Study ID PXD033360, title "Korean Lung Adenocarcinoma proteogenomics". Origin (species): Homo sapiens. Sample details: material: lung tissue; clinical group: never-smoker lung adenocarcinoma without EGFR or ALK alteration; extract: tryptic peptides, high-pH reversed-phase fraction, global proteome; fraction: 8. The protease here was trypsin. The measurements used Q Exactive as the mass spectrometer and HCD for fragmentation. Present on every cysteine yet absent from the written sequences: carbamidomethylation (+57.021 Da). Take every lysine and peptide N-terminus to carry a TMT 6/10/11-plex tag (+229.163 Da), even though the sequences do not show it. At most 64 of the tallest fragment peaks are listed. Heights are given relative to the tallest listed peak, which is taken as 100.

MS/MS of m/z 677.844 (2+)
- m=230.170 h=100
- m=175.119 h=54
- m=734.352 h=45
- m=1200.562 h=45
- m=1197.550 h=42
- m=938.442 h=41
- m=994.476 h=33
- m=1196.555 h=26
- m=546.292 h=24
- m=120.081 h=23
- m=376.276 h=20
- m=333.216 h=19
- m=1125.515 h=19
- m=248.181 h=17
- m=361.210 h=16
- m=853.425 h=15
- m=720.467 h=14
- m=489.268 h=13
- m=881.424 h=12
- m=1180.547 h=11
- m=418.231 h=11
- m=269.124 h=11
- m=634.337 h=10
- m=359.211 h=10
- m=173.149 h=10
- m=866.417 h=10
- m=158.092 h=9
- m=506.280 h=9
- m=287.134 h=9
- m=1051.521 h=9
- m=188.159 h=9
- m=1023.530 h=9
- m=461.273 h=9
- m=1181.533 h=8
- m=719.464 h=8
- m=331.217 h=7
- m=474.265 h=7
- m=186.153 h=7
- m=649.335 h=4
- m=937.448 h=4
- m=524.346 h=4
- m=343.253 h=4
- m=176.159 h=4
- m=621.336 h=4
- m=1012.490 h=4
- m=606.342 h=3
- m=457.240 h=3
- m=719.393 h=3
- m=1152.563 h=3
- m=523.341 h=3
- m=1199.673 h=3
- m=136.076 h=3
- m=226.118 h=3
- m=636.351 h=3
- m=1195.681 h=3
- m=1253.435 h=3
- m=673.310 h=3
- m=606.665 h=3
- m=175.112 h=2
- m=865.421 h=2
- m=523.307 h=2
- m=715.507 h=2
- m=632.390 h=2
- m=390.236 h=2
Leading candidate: MGAGMGFGLER [near certain, 99%]
PTMs: only the fixed ones
Elemental formula: C55[13C]4H96N15[15N]O16S2
Calculated monoisotopic mass: 1353.6736 Da
Share of listed intensity explained: 58%
Cleavages seen: 9 of 10
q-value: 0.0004
From protein: Heterogeneous nuclear ribonucleoprotein M (HNRNPM, P52272)
Residues: 486-496
Taxon: Homo sapiens
Observed mass: 1353.673 Da
Residues whose order the peaks leave open: M5-G6
Ions assigned: 120.081 immonium F; 158.092 y1-NH3; 175.119 y1; 230.170 whole tag; 287.134 y2-NH3; 333.216 a1; 361.210 b1; 390.236 a2; 418.231 b2; 457.240 y4-NH3; 461.273 a3; 474.265 y4; 489.268 b3; 546.292 b4; 621.336 y5; 734.352 b6; 853.425 a7; 866.417 y8; 881.424 b7; 937.448 y9; 938.442 b8; 994.476 y10; 1023.530 a9; 1051.521 b9